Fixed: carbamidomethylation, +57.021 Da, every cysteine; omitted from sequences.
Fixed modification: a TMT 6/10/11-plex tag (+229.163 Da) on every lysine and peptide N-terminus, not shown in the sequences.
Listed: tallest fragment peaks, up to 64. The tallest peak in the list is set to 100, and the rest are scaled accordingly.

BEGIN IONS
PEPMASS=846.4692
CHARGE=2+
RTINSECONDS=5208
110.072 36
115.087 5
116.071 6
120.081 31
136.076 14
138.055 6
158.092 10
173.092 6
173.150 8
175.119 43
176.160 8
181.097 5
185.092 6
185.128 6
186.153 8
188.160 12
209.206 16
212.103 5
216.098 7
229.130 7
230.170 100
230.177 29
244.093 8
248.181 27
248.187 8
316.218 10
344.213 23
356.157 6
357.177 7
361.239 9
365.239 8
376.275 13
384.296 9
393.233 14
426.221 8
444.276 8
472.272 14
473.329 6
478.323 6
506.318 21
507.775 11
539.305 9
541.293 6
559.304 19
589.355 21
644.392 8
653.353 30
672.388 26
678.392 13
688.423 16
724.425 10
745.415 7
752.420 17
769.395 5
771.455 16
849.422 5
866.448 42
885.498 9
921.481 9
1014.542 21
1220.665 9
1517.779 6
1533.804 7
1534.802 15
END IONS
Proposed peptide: NQSLVNELAFTAR
How sure: 99%
Runners-up: n/a
PTMs: only the fixed ones
Formula: C71[13C]4H123N20[15N]O23
Theoretical neutral mass: 1690.9205 Da
Error: +2.0 ppm
Intensity explained: 43%
Bonds covered: 8 of 12
Protein's organism: Homo sapiens
Precursor neutral mass: 1690.924 Da
Labelled peaks: imm. F (120.081), y1-NH3 (158.092), y1 (175.119), y2-NH3 (229.130), tag ion (230.170), a1 (316.218), b1 (344.213), int NEL (357.177), a2 (444.276), b2 (472.272), b3-H2O (541.293), b3 (559.304), a4 (644.392), b4 (672.388), y6 (678.392), b5 (771.455), b6 (885.498), y8 (921.481), b7 (1014.542), y11 (1220.665)

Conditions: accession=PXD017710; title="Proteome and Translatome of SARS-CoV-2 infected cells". Material from Homo sapiens was analysed. Recorded for this sample: run type: fraction series; material: cells; fraction: 6. Digestion enzyme: trypsin. Instrument used: Q Exactive HF. Fragmentation used: HCD.